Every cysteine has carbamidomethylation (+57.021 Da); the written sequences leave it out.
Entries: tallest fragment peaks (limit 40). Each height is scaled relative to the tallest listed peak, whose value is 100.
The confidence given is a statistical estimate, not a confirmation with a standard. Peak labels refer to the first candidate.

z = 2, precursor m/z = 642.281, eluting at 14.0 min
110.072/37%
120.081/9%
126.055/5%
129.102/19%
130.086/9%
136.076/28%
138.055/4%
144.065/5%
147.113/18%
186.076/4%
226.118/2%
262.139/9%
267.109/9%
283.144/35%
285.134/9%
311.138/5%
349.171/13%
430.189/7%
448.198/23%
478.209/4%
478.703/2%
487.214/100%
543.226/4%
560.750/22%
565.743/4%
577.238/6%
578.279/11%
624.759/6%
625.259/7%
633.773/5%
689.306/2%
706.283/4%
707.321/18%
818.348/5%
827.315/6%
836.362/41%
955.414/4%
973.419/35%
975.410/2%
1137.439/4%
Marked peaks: 147.113 y1 +K | 262.139 y2 +D | 349.171 y3 +S | 578.279 y5 +TQ | 707.321 y6 +E | 836.362 y7 +E | 973.419 y8 +H | 487.214 y8++ | 560.750 y9++ +F | 311.138 b2 +YF | 448.198 b3 +H | 577.238 b4 +E | 706.283 b5 +E | 1137.439 b9 | 129.102 y1-H2O | 130.086 y1-NH3 | 689.306 y6-H2O | 818.348 y7-H2O | 955.414 y8-H2O | 478.209 y8-H2O++ | 478.703 y8-NH3++ | 430.189 b3-H2O | 283.144 a2 | 633.773 parent-NH3++ | 267.109 int(HE) | 285.134 int(FH) | 110.072 imm H | 120.081 imm F | 136.076 imm Y
Putative peptide: YFHEETQSDK, confident
PTMs: none; Elemental formula: C56H78N14O21; Calculated monoisotopic mass: 1282.5466 Da; Intensity explained: 91%; Cleavages seen: 8 of 9; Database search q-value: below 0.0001; Measured neutral mass: 1282.547 Da

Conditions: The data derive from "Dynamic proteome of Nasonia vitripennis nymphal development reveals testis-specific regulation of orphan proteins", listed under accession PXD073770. The specimen is from Nasonia vitripennis. The protein sample was treated with trypsin for digestion. Measurements were performed with Q Exactive HF as the instrument.